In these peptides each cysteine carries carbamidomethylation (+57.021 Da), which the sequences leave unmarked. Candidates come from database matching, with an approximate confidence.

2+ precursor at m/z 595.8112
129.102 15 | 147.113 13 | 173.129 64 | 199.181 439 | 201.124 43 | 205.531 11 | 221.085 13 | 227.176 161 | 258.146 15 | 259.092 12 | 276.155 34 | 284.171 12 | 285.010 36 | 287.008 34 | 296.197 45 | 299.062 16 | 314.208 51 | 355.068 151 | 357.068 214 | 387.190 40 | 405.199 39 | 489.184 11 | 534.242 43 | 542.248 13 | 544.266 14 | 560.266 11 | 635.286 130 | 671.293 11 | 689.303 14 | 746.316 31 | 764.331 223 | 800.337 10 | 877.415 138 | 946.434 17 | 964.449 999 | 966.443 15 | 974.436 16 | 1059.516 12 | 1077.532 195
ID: ILSIETEEEK
Reliability: 0.99
Competing matches: n/a
Elemental formula: C51H87N11O21 | Precursor mass error: +0.0 ppm | Explained intensity: 82% | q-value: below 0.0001 | Protein's organism: Trichoplusia ni
Annotation: 964.449 = y8, 199.181 = a2, 764.331 = y6, 1077.532 = y9, 227.176 = b2, 877.415 = y7, 635.286 = y5, 173.129 = LS-CO internal, 314.208 = b3, 296.197 = b3-H2O, 201.124 = LS internal, 534.242 = y4, 387.190 = y3-H2O, 405.199 = y3, 276.155 = y2, 746.316 = y6-H2O, 946.434 = y8-H2O, 129.102 = y1-H2O, 258.146 = y2-H2O, 147.113 = y1, 1059.516 = y9-H2O, 259.092 = EE internal, 489.184 = ETEE internal

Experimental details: Species listed for the study: Spodoptera frugiperda and Trichoplusia ni. Protease used: trypsin. Multiply charged fragments may be listed at their singly charged m/z, since the data were charge-deconvoluted.